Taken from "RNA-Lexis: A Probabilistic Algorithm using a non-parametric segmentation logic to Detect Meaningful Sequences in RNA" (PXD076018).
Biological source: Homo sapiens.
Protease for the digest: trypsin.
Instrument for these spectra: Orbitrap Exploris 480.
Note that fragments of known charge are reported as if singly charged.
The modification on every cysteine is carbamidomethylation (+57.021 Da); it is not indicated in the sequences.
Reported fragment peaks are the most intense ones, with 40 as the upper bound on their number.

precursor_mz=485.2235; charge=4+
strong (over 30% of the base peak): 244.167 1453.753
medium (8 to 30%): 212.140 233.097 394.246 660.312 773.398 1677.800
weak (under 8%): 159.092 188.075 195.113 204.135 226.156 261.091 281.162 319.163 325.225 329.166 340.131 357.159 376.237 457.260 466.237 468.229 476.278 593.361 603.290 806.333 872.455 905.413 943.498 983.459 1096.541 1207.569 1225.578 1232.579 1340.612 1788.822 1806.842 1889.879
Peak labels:
660.312,y6+
773.398,y7+
1677.800,y15+
233.097,a2+
1806.842,y16+
204.135,y2+
1788.822,y16-H2O+
261.091,b2+
1232.579,y11+
319.163,y3+
603.290,y5+
943.498,y9+
Candidate sequences:
1) MESTEKCEAVIGHFN[+0.9840]GK - 99%
Mods: deamidation on N15
Molecular formula: C81H128N22O29S2
Precursor error: -0.5 ppm
Explained intensity: 23%
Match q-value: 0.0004
Organism: Homo sapiens
Precursor neutral mass: 1936.865 Da